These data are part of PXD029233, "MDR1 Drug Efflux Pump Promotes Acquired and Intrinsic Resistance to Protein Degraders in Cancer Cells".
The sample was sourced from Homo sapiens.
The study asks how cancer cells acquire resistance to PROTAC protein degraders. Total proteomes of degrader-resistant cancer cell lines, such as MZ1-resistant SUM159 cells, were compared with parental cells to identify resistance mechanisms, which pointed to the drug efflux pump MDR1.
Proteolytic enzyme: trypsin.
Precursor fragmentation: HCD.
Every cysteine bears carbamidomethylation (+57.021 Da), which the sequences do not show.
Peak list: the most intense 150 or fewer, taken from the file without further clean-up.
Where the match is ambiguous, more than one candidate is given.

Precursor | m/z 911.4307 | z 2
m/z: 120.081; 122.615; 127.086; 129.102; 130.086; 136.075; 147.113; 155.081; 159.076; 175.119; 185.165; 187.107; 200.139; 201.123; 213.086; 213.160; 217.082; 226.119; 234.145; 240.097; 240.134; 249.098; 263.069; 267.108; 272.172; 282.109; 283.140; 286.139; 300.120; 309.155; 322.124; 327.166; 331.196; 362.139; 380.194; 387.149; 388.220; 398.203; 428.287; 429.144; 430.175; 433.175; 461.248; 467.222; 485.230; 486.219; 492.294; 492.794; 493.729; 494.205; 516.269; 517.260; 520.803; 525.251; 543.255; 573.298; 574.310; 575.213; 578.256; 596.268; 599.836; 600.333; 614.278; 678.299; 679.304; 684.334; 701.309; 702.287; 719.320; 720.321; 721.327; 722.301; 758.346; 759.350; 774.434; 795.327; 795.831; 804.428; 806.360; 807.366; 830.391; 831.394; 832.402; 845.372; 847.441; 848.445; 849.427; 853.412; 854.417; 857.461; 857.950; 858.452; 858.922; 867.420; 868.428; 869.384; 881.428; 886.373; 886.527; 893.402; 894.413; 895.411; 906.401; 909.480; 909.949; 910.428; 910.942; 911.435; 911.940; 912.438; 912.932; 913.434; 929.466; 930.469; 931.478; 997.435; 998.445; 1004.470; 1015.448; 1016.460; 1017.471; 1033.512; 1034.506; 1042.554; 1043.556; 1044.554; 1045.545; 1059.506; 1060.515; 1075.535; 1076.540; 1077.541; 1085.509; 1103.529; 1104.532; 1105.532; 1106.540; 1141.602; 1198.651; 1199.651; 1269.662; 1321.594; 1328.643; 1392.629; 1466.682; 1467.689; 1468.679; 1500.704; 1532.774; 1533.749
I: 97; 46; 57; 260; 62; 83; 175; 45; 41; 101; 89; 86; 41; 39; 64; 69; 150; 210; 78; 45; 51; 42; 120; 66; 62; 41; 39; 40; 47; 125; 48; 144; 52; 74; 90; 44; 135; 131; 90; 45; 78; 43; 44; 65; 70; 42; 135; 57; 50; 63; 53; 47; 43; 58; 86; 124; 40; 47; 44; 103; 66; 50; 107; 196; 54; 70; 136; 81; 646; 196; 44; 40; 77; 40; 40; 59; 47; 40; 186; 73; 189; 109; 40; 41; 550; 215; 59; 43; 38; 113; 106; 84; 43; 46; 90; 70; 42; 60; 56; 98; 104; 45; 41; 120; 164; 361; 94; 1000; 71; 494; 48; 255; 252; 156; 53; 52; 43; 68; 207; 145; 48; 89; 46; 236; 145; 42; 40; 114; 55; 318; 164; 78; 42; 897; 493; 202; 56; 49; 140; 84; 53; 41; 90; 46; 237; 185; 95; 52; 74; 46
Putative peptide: RFCVDQPTVPQTASES
Reliability: highly likely, 90%
Mods: only the fixed ones; Chemical formula: C76H120N22O28S; Theoretical neutral mass: 1820.8363 Da; Precursor mass error: +5.8 ppm; Share of listed intensity explained: 30%; Cleavages seen: 6 of 15; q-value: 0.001; Measured neutral mass: 1820.847 Da; Order not shown by the fragments: R1-D5, P7-T8, P10-Q11, T12-A13, S14-S16
Annotated peaks: {"322.12": "y3", "494.21": "y5", "719.32": "y7", "678.30": "b5", "806.36": "b6", "1004.47": "b8", "1103.53": "b9", "1328.64": "b11", "1500.70": "b13", "217.08": "y2-H2O", "701.31": "y7-H2O", "702.29": "y7-NH3", "493.73": "b8-H2O^2+", "1085.51": "b9-H2O", "543.26": "b9-H2O^2+", "1075.54": "a9", "309.16": "int QPT-H2O", "327.17": "int QPT", "398.20": "int PQTA", "614.28": "int PQTASE", "120.08": "Imm-F", "679.30": "b5 isotope", "720.32": "y7 isotope", "721.33": "y7 2nd isotope", "807.37": "b6 isotope", "1076.54": "a9 isotope", "1077.54": "a9 2nd isotope", "1104.53": "b9 isotope", "1105.53": "b9 2nd isotope", "1106.54": "b9 3rd isotope"}
Probable second peptide in the scan: EHYLSGAQEPDSM[+15.9949]AGVIVEQGQGPSK (3+), giving y1 147.11, y2 234.15, b2 267.11, y3 331.20, y4 388.22, y6 573.30, b7 758.35, y9 929.47, b9 1015.45, y10 1042.55